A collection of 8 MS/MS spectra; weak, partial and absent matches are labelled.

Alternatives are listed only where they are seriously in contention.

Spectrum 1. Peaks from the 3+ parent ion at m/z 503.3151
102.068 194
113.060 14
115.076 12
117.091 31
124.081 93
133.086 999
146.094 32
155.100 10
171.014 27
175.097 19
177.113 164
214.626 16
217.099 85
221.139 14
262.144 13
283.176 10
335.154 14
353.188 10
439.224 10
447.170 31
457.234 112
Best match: no confident match

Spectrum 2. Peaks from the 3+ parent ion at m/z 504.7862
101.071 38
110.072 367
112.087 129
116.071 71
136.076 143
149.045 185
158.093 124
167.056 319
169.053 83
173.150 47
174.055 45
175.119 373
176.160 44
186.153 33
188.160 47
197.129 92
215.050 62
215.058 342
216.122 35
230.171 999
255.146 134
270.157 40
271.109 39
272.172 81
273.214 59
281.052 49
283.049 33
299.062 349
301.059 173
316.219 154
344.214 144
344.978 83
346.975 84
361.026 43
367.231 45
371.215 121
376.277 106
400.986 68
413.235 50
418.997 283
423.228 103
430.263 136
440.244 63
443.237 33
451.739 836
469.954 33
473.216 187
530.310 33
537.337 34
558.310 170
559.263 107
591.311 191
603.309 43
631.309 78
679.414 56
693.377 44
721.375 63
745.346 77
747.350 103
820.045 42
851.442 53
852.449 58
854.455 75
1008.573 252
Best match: unknown

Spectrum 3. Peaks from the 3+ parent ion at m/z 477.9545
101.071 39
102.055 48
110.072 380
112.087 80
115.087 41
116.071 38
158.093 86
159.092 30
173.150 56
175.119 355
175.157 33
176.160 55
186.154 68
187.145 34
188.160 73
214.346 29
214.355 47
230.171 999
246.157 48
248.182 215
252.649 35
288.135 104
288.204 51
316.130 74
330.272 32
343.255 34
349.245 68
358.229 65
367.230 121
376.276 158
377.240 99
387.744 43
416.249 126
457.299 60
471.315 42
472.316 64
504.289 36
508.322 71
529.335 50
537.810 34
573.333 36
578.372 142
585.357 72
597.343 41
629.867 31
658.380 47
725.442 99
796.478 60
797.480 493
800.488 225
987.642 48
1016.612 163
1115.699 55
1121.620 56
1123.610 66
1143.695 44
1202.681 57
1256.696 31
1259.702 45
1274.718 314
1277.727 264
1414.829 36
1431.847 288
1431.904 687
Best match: (tmt)-WIEK(tmt)QNR
Certainty: fairly confident, 90%
Theoretical neutral mass: 1430.8400 Da
Backbone bonds with an ion: 6 of 6
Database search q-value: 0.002
Peak identities: Imm-Q at 101.071 | Imm-E at 102.055 | Imm-R-NH3 at 112.087 | y(1)-NH3 at 158.093 | Imm-W at 159.092 | y(1) at 175.119 | tag ion at 230.171 | y(4)++ at 387.744 | b(1) at 416.249 | b(4)++ at 508.322 | b(2) at 529.335 | b(3) at 658.380 | y(6) at 1016.612 | a(5) at 1115.699 | b(5) at 1143.695 | parent at 1431.847

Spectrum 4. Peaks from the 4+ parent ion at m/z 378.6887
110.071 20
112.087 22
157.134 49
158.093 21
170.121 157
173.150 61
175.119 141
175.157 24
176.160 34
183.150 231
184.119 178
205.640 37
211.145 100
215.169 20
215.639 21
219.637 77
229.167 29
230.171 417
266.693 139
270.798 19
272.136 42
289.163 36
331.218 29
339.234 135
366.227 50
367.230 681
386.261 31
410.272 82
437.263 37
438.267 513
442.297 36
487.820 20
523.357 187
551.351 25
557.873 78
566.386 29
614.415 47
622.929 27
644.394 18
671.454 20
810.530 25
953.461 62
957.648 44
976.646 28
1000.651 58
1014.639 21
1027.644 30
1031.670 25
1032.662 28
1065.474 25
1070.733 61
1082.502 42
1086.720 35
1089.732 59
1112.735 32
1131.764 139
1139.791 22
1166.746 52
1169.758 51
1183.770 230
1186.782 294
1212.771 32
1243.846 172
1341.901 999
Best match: unknown

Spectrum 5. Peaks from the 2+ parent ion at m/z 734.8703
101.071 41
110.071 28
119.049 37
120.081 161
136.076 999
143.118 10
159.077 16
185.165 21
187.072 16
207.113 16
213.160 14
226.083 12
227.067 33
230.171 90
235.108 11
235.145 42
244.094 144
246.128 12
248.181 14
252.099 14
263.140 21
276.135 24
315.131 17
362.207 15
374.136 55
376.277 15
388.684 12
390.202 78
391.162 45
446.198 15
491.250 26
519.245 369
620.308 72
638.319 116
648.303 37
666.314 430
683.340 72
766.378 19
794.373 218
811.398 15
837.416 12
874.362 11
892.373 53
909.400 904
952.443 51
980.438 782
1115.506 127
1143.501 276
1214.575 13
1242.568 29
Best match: no peptide assigned

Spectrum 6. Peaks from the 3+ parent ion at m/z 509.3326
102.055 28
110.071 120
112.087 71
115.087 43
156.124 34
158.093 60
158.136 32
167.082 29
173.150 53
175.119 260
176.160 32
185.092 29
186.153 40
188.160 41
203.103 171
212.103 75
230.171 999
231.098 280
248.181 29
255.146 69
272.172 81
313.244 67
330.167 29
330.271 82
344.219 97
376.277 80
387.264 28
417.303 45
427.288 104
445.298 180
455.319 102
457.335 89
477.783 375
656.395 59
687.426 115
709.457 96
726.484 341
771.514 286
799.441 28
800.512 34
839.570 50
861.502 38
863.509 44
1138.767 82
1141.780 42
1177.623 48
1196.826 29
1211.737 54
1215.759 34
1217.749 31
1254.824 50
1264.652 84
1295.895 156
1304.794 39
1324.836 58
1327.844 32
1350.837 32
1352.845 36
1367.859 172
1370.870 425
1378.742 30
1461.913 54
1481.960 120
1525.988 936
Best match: unknown

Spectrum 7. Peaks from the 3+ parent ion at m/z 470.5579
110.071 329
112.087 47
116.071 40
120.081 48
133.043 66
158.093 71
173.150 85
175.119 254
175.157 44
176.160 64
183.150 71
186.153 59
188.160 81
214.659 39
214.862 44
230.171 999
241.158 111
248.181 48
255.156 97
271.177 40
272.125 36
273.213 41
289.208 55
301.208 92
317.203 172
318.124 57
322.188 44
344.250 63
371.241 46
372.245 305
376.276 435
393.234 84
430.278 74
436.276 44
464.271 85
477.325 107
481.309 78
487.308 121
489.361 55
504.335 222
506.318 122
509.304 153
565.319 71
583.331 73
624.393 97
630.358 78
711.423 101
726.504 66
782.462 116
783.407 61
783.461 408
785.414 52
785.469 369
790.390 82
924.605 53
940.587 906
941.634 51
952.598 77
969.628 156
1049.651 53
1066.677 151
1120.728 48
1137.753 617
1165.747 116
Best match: unknown

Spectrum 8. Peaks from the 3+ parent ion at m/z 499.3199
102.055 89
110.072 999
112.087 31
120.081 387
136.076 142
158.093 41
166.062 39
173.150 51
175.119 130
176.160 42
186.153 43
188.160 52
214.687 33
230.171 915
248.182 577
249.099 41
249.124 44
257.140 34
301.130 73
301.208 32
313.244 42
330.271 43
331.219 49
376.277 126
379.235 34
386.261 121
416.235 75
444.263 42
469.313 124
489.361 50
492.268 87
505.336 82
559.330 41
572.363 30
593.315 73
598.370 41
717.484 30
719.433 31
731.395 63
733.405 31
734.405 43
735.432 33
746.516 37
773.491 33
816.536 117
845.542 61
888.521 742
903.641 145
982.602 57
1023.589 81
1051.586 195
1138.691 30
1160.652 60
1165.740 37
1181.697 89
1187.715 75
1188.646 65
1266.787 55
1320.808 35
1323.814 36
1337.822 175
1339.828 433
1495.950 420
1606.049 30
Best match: (tmt)-TFDGK(tmt)LK(tmt)
Certainty: tentative, 45%
Not ruled out: anything else (tentative, 55%)
Peak identities: Imm-F at 120.081 | tag ion at 230.171 | b(1) at 331.219 | y(1) at 376.277 | y(2) at 489.361 | b(3) at 593.315 | y(4) at 903.641 | y(6) at 1165.740 | parent at 1495.950

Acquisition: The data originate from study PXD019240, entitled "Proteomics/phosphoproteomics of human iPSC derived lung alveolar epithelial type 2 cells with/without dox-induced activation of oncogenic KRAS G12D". Species of origin: Homo sapiens. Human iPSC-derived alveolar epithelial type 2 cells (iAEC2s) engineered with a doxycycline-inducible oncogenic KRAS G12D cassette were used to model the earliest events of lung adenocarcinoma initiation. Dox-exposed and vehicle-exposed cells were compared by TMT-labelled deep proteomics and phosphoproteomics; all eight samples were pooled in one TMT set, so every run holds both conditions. The sample was digested using trypsin. The instrument in this experiment was Q Exactive HF-X. Note that fragments of known charge are reported as if singly charged.